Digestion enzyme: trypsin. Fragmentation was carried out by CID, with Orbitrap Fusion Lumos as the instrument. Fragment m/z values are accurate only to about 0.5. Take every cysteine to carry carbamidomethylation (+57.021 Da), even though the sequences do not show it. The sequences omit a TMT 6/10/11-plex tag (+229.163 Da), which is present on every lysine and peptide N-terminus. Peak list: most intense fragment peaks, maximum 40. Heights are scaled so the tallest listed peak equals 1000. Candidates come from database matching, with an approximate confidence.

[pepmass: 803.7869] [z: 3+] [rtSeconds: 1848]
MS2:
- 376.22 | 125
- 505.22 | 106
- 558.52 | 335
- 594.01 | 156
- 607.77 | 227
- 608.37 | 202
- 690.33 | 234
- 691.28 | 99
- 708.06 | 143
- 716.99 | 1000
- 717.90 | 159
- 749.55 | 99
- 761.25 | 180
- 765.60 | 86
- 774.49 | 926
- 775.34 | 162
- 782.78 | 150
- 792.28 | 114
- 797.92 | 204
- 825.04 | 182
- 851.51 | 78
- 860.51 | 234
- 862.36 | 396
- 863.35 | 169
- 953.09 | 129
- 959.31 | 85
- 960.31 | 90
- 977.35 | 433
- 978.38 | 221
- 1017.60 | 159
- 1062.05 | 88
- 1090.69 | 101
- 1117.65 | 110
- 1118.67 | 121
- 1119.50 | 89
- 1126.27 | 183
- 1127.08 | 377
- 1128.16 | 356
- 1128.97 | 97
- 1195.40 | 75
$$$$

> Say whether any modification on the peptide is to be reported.
Yes, report dioxidation on W8.

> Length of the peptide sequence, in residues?
Residue count: 15.

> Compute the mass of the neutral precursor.
It is 2408.339 Da, since (m/z − 1.00728) × 3 gives that value.

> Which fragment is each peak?
376.22 y1, 505.22 y2, 690.33 y4, 761.25 y5, 862.36 y6, 977.35 y7, 1195.40 y8, 1062.05 y14²⁺, 558.52 b6²⁺, 607.77 b7²⁺, 716.99 b8²⁺, 774.49 b9²⁺, 825.04 b10²⁺, 860.51 b11²⁺, 953.09 b13²⁺, 1017.60 b14²⁺, 708.06 b8-H2O²⁺, 851.51 b11-H2O²⁺, 797.92 precursor-H2O³⁺, 691.28 y4 13C, 863.35 y6 13C, 978.38 y7 13C

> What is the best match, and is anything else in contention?
#1 GPIKFNVW(diox)DTAGQEK [strong, 90%]